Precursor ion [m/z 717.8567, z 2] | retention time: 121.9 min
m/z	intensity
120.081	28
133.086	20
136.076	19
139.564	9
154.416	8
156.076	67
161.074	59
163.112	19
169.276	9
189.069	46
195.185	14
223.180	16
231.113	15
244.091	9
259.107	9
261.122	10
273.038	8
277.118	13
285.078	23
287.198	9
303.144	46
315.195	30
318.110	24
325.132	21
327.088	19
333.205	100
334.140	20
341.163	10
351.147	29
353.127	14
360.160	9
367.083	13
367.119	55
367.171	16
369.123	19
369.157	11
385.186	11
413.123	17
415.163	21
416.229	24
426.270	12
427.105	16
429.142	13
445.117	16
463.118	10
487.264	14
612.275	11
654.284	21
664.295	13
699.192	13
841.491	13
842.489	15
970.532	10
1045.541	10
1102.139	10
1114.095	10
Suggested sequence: GMEFEGAIIALFH
Conf.: 99%
Modified residues: none | Explained intensity: 31% | Cleavages seen: 8 of 12 | Measured neutral mass: 1433.699 Da | Residues whose order the peaks leave open: G1-M2, G6-I9
Marked peaks: Imm-F at 120.081, y1 at 156.076, a2 at 161.074, b2 at 189.069, y2 at 303.144, b3 at 318.110, internal-FEG at 334.140, y3 at 416.229, y4 at 487.264, y8 at 841.491, y9 at 970.532

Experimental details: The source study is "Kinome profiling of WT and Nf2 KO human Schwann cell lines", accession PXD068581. Sample from Homo sapiens. Sample conditions: strain: hTERT ipn02.3 2lambda Schwann cell line; material: cultured Schwann cells; genotype: NF2 knockout; clone: NF2 knockout clone 3; medium: DMEM with 10% fetal bovine serum; extract: multiplexed kinase inhibitor bead (MIB) enrichment. Digestion was done with trypsin. Instrument = Q Exactive HF; fragmentation = HCD.